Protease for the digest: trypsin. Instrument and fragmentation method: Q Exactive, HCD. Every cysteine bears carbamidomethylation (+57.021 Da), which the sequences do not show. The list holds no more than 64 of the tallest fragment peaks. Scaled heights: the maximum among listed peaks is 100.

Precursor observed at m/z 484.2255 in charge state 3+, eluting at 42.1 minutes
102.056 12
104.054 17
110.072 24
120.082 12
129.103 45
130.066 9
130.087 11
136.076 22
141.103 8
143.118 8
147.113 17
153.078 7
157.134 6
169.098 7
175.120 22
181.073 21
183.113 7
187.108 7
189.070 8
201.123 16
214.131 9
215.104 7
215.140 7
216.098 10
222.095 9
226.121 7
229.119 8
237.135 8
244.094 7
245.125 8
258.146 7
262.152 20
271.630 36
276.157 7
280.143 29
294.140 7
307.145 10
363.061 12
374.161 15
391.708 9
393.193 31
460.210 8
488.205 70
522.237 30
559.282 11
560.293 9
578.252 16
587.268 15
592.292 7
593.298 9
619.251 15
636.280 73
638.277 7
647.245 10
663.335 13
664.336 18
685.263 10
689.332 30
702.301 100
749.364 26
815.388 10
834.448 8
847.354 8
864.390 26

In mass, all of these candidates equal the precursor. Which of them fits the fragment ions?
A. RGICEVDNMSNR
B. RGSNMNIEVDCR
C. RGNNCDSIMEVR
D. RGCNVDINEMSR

Pick D, RGCNVDINEMSR. The number of matched b and y ions is 2 for A, 2 for B, 2 for C and 14 for D.

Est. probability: 99%
Annotated peaks:
immonium E: 102.056
immonium M: 104.054
y1: 175.120
internal-VD-CO: 187.108
internal-DI-CO: 201.123
b2: 214.131
internal-VD: 215.104
internal-NE-CO: 216.098
internal-DI: 229.119
internal-NE: 244.094
y2-NH3: 245.125
y2: 262.152
b5++: 294.140
b3: 374.161
y3: 393.193
a4: 460.210
b4: 488.205
y4: 522.237
a5: 559.282
b5: 587.268
y5-NH3: 619.251
y5: 636.280
b6: 702.301
y6: 749.364
b7: 815.388
y7: 864.390